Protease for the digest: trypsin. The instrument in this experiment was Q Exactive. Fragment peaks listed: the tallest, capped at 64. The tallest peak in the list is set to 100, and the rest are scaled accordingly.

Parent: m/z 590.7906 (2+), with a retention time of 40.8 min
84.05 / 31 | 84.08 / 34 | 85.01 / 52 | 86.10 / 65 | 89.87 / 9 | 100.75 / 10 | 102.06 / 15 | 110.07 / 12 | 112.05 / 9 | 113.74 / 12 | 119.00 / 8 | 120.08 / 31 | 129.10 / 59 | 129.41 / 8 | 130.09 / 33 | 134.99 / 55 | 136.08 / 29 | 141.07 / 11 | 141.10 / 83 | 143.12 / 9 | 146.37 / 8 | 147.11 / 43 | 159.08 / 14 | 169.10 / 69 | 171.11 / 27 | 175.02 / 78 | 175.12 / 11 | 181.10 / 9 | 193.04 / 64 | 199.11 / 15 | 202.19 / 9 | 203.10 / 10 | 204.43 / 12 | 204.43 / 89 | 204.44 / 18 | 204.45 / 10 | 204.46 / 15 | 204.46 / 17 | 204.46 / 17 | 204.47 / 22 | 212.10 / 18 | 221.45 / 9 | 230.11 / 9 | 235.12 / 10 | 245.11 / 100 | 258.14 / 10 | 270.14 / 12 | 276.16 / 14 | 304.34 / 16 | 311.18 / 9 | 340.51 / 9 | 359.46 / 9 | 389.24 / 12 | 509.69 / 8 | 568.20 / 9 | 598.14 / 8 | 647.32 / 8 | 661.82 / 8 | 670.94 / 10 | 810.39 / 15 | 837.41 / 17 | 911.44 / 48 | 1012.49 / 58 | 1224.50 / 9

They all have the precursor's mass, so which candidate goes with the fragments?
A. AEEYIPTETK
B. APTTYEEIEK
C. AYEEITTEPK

It's B: APTTYEEIEK.

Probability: 0.99
Fragment ions: 84.05 immonium E-H2O; 84.08 immonium K-NH3; 86.10 immonium L/I; 102.06 immonium E; 129.10 y1-H2O; 130.09 y1-NH3; 136.08 immonium Y; 141.10 a2; 147.11 y1; 169.10 b2; 258.14 y2-H2O; 270.14 b3; 276.16 y2; 389.24 y3; 647.32 y5; 810.39 y6; 911.44 y7; 1012.49 y8